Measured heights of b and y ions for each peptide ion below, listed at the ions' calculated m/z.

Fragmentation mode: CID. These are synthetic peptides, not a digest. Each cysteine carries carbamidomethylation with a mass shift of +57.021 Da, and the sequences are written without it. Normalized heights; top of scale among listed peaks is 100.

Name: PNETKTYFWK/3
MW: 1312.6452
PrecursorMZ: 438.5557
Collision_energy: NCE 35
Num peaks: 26
147.113 4 y1
167.100 6 y2^2
212.103 14 b2
240.634 1 y3^2
285.648 4 b5^2
322.166 9 y4^2
333.192 6 y2
336.172 5 b6^2
341.146 29 b3
417.703 10 b7^2
436.737 1 y6^2
442.193 6 b4
480.261 38 y3
487.261 52 y7^2
491.237 1 b8^2
551.782 24 y8^2
570.288 57 b5
584.277 9 b9^2
608.803 100 y9^2
643.324 35 y4
671.336 1 b6
744.372 26 y5
834.399 1 b7
872.466 1 y6
973.514 1 y7
981.468 2 b8

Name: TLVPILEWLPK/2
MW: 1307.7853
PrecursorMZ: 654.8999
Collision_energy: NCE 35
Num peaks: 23
215.139 12 b2
244.166 9 y2
314.207 20 b3
357.250 5 y3
393.231 1 y6^2
411.260 2 b4
449.773 2 y7^2
498.300 51 y8^2
524.344 4 b5
543.329 6 y4
547.834 53 y9^2
604.376 9 y10^2
637.428 68 b6
672.372 4 y5
766.471 4 b7
785.456 4 y6
898.540 3 y7
952.550 8 b8
995.592 100 y8
1065.634 11 b9
1094.661 9 y9
1162.687 2 b10
1207.745 1 y10

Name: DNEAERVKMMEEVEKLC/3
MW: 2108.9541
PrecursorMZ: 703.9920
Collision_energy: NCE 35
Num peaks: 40
230.077 5 b2
292.133 12 y2
358.154 6 b6^2
359.120 7 b3
389.194 1 y6^2
420.228 15 y3
430.157 3 b4
471.736 6 b8^2
519.236 6 y8^2
537.256 30 b9^2
549.270 25 y4
559.199 4 b5
584.756 19 y9^2
602.776 12 b10^2
648.339 42 y5
648.803 42 y10^2
667.297 33 b11^2
698.338 1 y11^2
715.301 14 b6
731.819 15 b12^2
776.388 18 y12^2
777.381 38 y6
781.353 15 b13^2
814.369 44 b7
845.874 17 b14^2
876.428 37 y14^2
906.424 30 y7
909.922 52 b15^2
940.949 18 y15^2
942.464 28 b8
966.464 100 b16^2
1037.464 22 y8
1073.504 8 b9
1168.505 12 y9
1204.545 2 b10
1296.600 1 y10
1333.588 2 b11
1462.630 1 b12
1561.698 1 b13
1690.741 1 b14

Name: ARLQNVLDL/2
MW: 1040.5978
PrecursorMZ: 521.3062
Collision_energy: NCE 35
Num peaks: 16
228.146 2 b2
247.129 38 y2
292.169 1 b5^2
341.703 9 b6^2
360.213 17 y3
398.245 12 b7^2
455.759 100 b8^2
459.281 5 y4
469.288 9 b4
573.324 4 y5
583.331 8 b5
682.399 44 b6
701.383 1 y6
795.484 73 b7
814.467 3 y7
910.510 21 b8

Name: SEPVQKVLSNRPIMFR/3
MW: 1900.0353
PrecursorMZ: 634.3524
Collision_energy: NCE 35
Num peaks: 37
217.082 2 b2
227.118 1 y3^2
283.660 1 y4^2
314.135 1 b3
322.187 1 y2
332.186 1 y5^2
335.182 1 b6^2
410.237 1 y6^2
413.203 1 b4
441.258 1 b8^2
453.228 2 y3
467.258 1 y7^2
510.774 5 y8^2
541.262 3 b5
541.796 3 b10^2
566.312 1 y4
567.316 5 y9^2
616.850 19 y10^2
619.846 2 b11^2
663.365 3 y5
668.373 1 b12^2
669.357 3 b6
680.898 12 y11^2
744.927 40 y12^2
768.425 1 b7
790.435 1 b14^2
794.461 11 y13^2
819.466 1 y6
842.988 100 y14^2
863.969 1 b15^2
881.509 1 b8
907.509 1 y15^2
933.509 1 y7
968.541 1 b9
1082.584 1 b10
1133.625 1 y9
1238.685 1 b11

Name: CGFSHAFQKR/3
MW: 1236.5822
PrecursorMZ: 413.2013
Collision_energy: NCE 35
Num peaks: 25
152.111 1 y2^2
175.119 50 y1
216.140 2 y3^2
218.059 14 b2
289.674 11 y4^2
295.113 27 b5^2
303.214 13 y2
325.193 52 y5^2
330.632 15 b6^2
365.128 19 b3
404.166 33 b7^2
431.272 21 y3
437.238 79 y7^2
452.160 2 b4
468.195 2 b8^2
510.772 86 y8^2
532.243 12 b9^2
539.283 100 y9^2
578.341 26 y4
589.219 9 b5
649.378 15 y5
660.256 4 b6
786.437 1 y6
807.324 3 b7
935.383 5 b8

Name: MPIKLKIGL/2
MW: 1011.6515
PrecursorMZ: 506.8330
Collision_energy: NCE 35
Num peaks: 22
189.123 4 y2
229.101 3 b2
272.197 1 y5^2
292.185 1 b5^2
302.207 3 y3
336.244 2 y6^2
342.185 22 b3
356.233 1 b6^2
392.786 14 y7^2
412.775 5 b7^2
430.302 8 y4
441.286 100 b8^2
441.313 100 y8^2
470.280 5 b4
543.386 24 y5
583.364 5 b5
671.481 35 y6
711.459 5 b6
784.565 18 y7
824.543 5 b7
881.564 19 b8
881.618 19 y8

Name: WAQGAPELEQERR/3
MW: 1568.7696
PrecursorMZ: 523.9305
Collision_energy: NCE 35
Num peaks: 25
166.114 3 y2^2
175.119 1 y1
258.124 12 b2
294.664 1 y4^2
331.220 1 y2
359.186 1 y5^2
386.182 6 b3
415.728 3 y6^2
443.204 1 b4
460.263 1 y3
480.249 1 y7^2
514.241 3 b5
528.775 4 y8^2
564.294 6 y9^2
588.321 1 y4
592.805 42 y10^2
611.294 1 b6
656.834 100 y11^2
692.352 32 y12^2
698.336 1 b12^2
717.364 1 y5
740.336 1 b7
830.448 1 y6
982.463 1 b9
1239.564 1 b11